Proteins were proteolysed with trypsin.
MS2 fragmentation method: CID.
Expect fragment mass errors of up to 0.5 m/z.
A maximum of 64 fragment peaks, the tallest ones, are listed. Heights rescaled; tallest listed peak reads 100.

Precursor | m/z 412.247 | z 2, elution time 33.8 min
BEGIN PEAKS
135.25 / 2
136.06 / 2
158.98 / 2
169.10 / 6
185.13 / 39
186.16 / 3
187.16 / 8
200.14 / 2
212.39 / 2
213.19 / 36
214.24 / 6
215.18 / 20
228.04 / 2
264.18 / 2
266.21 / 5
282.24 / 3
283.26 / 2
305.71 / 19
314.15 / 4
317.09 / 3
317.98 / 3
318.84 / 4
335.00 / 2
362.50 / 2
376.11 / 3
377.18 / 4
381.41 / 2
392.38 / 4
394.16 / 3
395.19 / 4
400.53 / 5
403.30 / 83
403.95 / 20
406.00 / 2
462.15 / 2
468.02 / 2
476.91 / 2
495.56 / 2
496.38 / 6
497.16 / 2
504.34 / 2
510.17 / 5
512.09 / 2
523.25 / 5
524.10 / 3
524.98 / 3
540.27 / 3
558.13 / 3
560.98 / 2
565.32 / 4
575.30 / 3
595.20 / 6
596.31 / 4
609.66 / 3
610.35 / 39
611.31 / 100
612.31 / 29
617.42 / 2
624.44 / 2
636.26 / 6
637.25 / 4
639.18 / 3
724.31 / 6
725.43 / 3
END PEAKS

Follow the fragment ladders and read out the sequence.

The uncharged mass of the precursor at m/z 412.247 (2+) is 822.479 Da.

y series | from C-terminus | start H2O + H+ (19.018):
y2 266.21: +247.19 = a gap that could be C(+57.02) + S
y3 395.19: +128.98 = E
y4 510.17: +114.98 = D
y5 611.31: +101.14 = T
y6 724.31: +113.00 = L/I
What remains between the final y ion and the whole peptide (MH+)? 99.18 = V

Series: b; read from: N-terminus; start: a proton (1.007):
b2 213.19: +212.18 = a gap that could be D + P, or L/I + V
b3 314.15: +100.96 = T

Together the steps give VLTDE<247.19>, with each open stretch written as its mass. L = Leu or Ile.

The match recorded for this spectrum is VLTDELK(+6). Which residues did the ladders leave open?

247.19: LK(+6), 247.199 by calculation
Total: 822.479 Da calculated, 822.479 Da from the precursor.

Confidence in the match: 98%
Fragment ions:
mz,ion
611.31,y5
403.30,prec-H2O 2+
185.13,a2
213.19,b2
612.31,y5 isotope
403.95,prec-NH3 2+
724.31,y6
510.17,y4
266.21,y2
395.19,y3
314.15,b3
377.18,y3-H2O
725.43,y6 isotope
540.27,b5-H2O